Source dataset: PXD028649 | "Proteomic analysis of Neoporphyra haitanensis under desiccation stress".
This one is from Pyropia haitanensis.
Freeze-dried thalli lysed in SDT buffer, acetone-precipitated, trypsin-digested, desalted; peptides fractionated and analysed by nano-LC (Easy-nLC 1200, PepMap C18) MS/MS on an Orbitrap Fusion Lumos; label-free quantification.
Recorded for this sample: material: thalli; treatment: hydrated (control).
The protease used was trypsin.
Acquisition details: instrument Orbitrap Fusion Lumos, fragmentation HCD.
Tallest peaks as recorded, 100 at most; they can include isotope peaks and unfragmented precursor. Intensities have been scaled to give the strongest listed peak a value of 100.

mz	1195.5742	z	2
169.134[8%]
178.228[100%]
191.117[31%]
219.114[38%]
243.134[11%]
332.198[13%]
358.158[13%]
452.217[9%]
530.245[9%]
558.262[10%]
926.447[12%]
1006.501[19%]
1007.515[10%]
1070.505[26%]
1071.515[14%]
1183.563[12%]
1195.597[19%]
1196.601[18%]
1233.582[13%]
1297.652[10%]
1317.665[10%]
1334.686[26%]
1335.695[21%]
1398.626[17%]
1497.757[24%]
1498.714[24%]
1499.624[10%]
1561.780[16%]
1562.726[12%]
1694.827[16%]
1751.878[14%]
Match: AFLEDGPVYTNISGGPHM[Oxidation]IENL
Conf.: 0.60
Observed mass: 2389.134 Da
Marked peaks:
a2	191.117
b2	219.114
b3	332.198
y3-NH3	358.158
b5-H2O	558.262
y8	926.447
y10-CH4SO	1006.501
y10	1070.505
y10 isotope	1071.515
y11	1183.563